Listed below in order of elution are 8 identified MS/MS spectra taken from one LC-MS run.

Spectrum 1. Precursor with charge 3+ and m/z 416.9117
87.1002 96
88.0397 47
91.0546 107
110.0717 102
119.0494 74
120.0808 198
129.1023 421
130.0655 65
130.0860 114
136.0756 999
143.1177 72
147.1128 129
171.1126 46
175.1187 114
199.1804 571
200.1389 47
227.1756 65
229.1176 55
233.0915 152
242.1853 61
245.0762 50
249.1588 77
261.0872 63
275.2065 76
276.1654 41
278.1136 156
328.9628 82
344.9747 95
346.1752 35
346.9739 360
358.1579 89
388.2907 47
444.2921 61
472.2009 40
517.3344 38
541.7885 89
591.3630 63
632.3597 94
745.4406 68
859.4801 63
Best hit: LIYNLDEIKK
Est. probability: 99%
Peak labels:
88.0397,imm D
129.1023,y1-H2O
130.0860,y1-NH3
136.0756,imm Y
147.1128,y1
199.1804,a2
227.1756,b2
229.1176,internal-LD
242.1853,internal-IK
245.0762,internal-DE
275.2065,y2
278.1136,internal-YN
358.1579,internal-LDE
388.2907,y3
472.2009,internal-NLDE
517.3344,y4
632.3597,y5
745.4406,y6
859.4801,y7

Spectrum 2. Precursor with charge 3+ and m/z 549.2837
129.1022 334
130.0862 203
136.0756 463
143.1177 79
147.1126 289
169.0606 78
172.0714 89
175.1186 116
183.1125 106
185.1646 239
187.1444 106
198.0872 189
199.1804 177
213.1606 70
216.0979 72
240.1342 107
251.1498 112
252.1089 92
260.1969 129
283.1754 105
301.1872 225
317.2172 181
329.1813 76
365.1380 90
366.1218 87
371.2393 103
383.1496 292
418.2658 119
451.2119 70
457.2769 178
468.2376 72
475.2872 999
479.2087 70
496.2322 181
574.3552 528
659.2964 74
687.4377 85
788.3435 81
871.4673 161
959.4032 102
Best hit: MNHLYEGNLVGTGLK
Est. probability: 99%
Peak labels:
129.1022,y1-H2O
130.0862,y1-NH3
136.0756,imm Y
147.1126,y1
172.0714,internal-GN
185.1646,internal-LV-CO
198.0872,internal-GTG-H2O
213.1606,internal-LV
216.0979,internal-GTG
251.1498,internal-HL
252.1089,internal-NH
260.1969,y2
317.2172,y3
329.1813,internal-GTGL
365.1380,b3-H2O
366.1218,b3-NH3
383.1496,b3
418.2658,y4
457.2769,y5-H2O
468.2376,a4
475.2872,y5
479.2087,b4-NH3
496.2322,b4
574.3552,y6
659.2964,b5
687.4377,y7
788.3435,b6
959.4032,b8

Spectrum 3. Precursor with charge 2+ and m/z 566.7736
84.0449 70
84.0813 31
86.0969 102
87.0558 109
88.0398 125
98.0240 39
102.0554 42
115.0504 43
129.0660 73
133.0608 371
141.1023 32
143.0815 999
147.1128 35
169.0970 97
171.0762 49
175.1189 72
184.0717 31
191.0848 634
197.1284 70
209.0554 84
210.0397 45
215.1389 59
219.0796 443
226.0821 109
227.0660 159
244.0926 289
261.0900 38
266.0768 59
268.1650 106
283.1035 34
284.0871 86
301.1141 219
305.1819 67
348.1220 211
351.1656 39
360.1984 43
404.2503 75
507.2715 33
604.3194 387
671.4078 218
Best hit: DQGIDPFGQR
Est. probability: 99%
Peak labels:
84.0449,imm Q-NH3
86.0969,imm L/I
88.0398,a1
175.1189,y1
226.0821,b2-H2O
227.0660,b2-NH3
244.0926,b2
283.1035,b3-H2O
284.0871,b3-NH3
301.1141,b3
360.1984,y3
507.2715,y4
604.3194,y5
Probable second peptide in the scan: SMEIPAVVGTK, 2+, precursor 566.31. Ions: y1 147.1128, b2 219.0796, y3 305.1819, b3 348.1220, y4 404.2503, y7 671.4078

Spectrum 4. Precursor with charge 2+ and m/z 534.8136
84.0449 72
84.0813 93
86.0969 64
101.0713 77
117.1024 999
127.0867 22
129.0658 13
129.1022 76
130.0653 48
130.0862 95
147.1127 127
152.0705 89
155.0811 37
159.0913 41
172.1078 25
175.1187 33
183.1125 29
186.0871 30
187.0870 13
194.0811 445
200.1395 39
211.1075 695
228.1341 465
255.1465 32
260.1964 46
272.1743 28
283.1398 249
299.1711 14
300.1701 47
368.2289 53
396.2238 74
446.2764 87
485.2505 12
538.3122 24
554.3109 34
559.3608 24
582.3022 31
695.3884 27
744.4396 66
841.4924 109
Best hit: VQPGQIWLK
Est. probability: 90%
Alternatives: VQPGQLWLK - 5%
Peak labels, taking the likeliest candidate:
84.0449,imm Q-NH3
84.0813,imm K-NH3
86.0969,imm L/I
101.0713,imm Q
127.0867,internal-PG-CO
129.1022,y1-H2O
130.0862,y1-NH3
147.1127,y1
155.0811,internal-PG
159.0913,imm W
186.0871,internal-GQ
200.1395,a2
211.1075,b2-NH3
228.1341,b2
260.1964,y2
272.1743,internal-IW-CO
283.1398,internal-QPG
299.1711,internal-GQI
300.1701,internal-IW
396.2238,internal-PGQI
446.2764,y3
485.2505,internal-GQIW
559.3608,y4
582.3022,internal-PGQIW
695.3884,internal-PGQIWL
744.4396,y6
841.4924,y7

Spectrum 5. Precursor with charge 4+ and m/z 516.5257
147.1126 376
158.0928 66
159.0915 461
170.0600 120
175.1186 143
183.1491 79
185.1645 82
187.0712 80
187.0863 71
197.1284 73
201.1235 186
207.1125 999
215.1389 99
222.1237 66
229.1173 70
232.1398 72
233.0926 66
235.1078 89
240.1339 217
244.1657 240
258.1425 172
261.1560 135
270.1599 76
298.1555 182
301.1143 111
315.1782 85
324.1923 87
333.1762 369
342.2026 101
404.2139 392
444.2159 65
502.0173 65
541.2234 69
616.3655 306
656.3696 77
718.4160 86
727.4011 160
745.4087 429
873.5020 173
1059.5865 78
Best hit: AYNGEKEIVWKEVLAGEK
Est. probability: 90%
Peak labels:
147.1126,y1
159.0915,imm W
187.0712,internal-GE
201.1235,internal-EV-CO
207.1125,a2
229.1173,internal-EV
235.1078,b2
258.1425,y2-H2O
301.1143,internal-NGE
324.1923,internal-EIV-H2O
333.1762,y3
342.2026,internal-EIV
404.2139,y4
444.2159,b8-H2O++
616.3655,y6
727.4011,y7-H2O
745.4087,y7
873.5020,y8
1059.5865,y9

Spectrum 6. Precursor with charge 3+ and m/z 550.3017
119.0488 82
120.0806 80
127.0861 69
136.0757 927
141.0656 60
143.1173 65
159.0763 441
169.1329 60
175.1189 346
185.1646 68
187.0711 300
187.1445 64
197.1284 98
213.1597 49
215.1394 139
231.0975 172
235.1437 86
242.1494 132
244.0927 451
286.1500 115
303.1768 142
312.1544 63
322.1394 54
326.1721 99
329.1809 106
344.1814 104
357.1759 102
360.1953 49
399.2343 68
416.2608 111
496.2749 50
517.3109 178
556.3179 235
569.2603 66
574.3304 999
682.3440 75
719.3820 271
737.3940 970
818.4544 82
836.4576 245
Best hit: DAGLLTEIVYGTIQR
Est. probability: 99%
Peak labels:
136.0757,imm Y
159.0763,a2
175.1189,y1
185.1646,internal-IV-CO
187.0711,b2
187.1445,internal-LT-CO
197.1284,internal-LT-H2O
213.1597,internal-IV
215.1394,internal-LT
231.0975,internal-TE
242.1494,internal-IQ
244.0927,b3
286.1500,y2-NH3
303.1768,y2
322.1394,internal-YGT
326.1721,internal-LTE-H2O
329.1809,a4
344.1814,internal-LTE
357.1759,b4
360.1953,y6-H2O++
399.2343,y3-NH3
416.2608,y3
517.3109,y4
556.3179,y5-H2O
574.3304,y5
682.3440,b7-H2O
719.3820,y6-H2O
737.3940,y6
818.4544,y7-H2O
836.4576,y7

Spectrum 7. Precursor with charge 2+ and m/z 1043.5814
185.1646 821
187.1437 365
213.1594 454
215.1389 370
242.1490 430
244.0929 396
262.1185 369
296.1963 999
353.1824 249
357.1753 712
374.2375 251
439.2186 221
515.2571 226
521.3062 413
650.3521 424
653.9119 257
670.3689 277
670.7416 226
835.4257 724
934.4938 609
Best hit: VITIQDIQQIVGQEFNIK
Est. probability: 90%
Peak labels:
185.1646,a2
187.1437,internal-IT-CO
213.1594,b2
215.1389,internal-IT
242.1490,internal-IQ
244.0929,internal-QD
262.1185,internal-FN
296.1963,b3-H2O
357.1753,internal-IQD
374.2375,y3
521.3062,y4
650.3521,y5
670.3689,b6
835.4257,y7
934.4938,y8

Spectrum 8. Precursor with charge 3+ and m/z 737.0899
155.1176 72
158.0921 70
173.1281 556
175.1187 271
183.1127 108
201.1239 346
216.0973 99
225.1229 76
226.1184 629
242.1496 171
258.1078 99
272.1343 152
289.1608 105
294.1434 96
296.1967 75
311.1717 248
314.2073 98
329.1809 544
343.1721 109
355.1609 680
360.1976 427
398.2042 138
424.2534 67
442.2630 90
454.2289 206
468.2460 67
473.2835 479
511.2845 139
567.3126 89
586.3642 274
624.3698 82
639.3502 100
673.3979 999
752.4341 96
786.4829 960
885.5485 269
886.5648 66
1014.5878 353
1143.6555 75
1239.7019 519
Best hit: SIQLSQLSLPQEVLSLLANR
Est. probability: 99%
Peak labels:
158.0921,y1-NH3
173.1281,a2
175.1187,y1
183.1127,b2-H2O
201.1239,b2
216.0973,internal-SQ
226.1184,internal-PQ
242.1496,internal-IQ
258.1078,internal-QE
272.1343,y2-NH3
289.1608,y2
296.1967,internal-LSL-H2O
311.1717,b3-H2O
314.2073,internal-LSL
329.1809,b3
343.1721,y3-NH3
355.1609,internal-PQE
360.1976,y3
424.2534,b4-H2O
442.2630,b4
454.2289,internal-PQEV
468.2460,internal-LPQE
473.2835,y4
511.2845,b5-H2O
567.3126,internal-PQEVL
586.3642,y5
639.3502,b6-H2O
673.3979,y6
752.4341,b7-H2O
786.4829,y7
885.5485,y8
1014.5878,y9
1239.7019,y11

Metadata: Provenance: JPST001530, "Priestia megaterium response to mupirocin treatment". Organism: Priestia megaterium NBRC 15308 = ATCC 14581. Sample conditions: strain: NBRC 15308 (ATCC 14581). Digested with trypsin. The spectra were recorded on Q Exactive.